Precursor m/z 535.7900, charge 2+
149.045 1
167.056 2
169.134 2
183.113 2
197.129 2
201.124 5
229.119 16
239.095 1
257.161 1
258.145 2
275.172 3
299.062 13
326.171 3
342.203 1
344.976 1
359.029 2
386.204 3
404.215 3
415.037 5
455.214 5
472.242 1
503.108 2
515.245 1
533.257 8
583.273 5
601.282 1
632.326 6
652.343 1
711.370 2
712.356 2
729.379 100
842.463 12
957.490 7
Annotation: 275.17 (y2 +QK) | 404.22 (y3 +E) | 533.26 (y4 +E) | 632.33 (y5 +V) | 729.38 (y6 +P) | 842.46 (y7 +I) | 957.49 (y8 +D) | 229.12 (b2 +LD) | 342.20 (b3 +I) | 257.16 (y2-H2O) | 258.15 (y2-NH3) | 386.20 (y3-H2O) | 515.25 (y4-H2O) | 711.37 (y6-H2O) | 712.36 (y6-NH3) | 201.12 (a2) | 169.13 (PV-CO internal) | 197.13 (PV internal) | 326.17 (DIP internal) | 455.21 (PVEE internal) | 583.27 (PVEEQ internal)
Suggested sequence: LDIPVEEQK
Estimated probability: 99%
Precursor mass error: -0.1 ppm | Intensity explained: 86% | Cleavages seen: 7 of 8 | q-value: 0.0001 | Organism: Trichoplusia ni

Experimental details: Organisms in this study: Spodoptera frugiperda and Trichoplusia ni. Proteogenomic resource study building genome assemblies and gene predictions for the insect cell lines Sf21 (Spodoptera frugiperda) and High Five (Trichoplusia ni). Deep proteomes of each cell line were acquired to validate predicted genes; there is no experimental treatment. Recorded for this sample: strain: High Five; material: cells; extract: tryptic peptides, high pH reversed-phase prefractionated; method: MaxQuant Andromeda peak list, HCD FTMS. Digestion enzyme: trypsin. The software merged each recognised isotope cluster into one peak at charge 1.